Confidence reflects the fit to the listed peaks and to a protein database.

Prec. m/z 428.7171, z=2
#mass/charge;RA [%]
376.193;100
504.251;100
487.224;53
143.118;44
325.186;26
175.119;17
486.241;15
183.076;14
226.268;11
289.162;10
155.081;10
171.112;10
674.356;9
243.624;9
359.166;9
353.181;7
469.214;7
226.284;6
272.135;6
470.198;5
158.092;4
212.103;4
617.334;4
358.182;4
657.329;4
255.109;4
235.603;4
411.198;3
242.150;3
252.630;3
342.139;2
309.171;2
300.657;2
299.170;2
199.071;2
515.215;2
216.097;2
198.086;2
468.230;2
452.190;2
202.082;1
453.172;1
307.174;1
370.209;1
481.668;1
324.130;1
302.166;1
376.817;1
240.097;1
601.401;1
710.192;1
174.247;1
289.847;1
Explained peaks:
143.118 int GL-CO
155.081 a2
158.092 y1-NH3
171.112 int GL
175.119 y1
183.076 b2
198.086 int QS-H2O
202.082 int SN
212.103 a3
216.097 int QS
240.097 b3
242.150 int LQ
243.624 y4-H2O^2
252.630 y4^2
272.135 y2-NH3
289.162 y2
299.170 int GLQ
300.657 y5-NH3^2
309.171 y5^2
325.186 a4
353.181 b4
358.182 y3-H2O
359.166 y3-NH3
370.209 int AGLQ
376.193 y3
486.241 y4-H2O
487.224 y4-NH3
504.251 y4
617.334 y5
657.329 y6-NH3
674.356 y6
Sequences that fit: {"[Glu->pyro-Glu]-EAGLQSNR": "75%", "something else": "25%"}
Neutral mass: 855.420 Da

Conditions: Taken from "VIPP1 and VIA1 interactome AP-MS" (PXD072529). Organisms in this study: Synechocystis sp. PCC 6803 and Chlamydomonas reinhardtii. Enzymatic digestion was performed using trypsin. Dissociation method: HCD.